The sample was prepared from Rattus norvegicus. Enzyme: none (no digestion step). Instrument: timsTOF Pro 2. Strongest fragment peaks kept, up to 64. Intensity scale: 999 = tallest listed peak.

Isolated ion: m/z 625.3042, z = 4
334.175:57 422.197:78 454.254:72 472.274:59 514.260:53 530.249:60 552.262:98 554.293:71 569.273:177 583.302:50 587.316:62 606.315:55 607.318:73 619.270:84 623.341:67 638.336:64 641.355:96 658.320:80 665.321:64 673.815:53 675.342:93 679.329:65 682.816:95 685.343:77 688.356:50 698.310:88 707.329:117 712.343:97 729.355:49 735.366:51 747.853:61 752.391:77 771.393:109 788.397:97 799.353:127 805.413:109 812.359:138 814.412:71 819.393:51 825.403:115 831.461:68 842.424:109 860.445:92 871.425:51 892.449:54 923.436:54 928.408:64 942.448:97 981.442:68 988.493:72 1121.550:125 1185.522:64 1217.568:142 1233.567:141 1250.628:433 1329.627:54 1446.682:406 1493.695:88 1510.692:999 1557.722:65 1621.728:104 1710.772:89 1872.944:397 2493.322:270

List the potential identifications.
{"QKLPSSFAEPLDKEETEFKM[Oxidation]Q": "99%"}

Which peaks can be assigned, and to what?
mz,ion
1510.692,y12
1446.682,y12-CH4SO
569.273,y4
799.353,y6
1121.550,y19^2
707.329,y11^2
842.424,b8-NH3
771.393,b7-NH3
1621.728,y13-H2O
552.262,y4-NH3
788.397,b7
712.343,internal PLDKEE
641.355,b6
1710.772,y14
1493.695,y12-NH3
698.310,y5
619.270,internal PSSFAE
422.197,y3
454.254,internal PLDK
988.493,b9
623.341,b6-H2O
1185.522,y9
928.408,y7
892.449,b16-NH3^2
735.366,y6-CH4SO
583.302,internal PLDKE

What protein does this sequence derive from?
Microtubule-associated protein 2 (Map2, P15146), residues 165 to 185.

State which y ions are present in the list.
y3, y4, y5, y6, y7, y9, y11, y12, y14 and y19.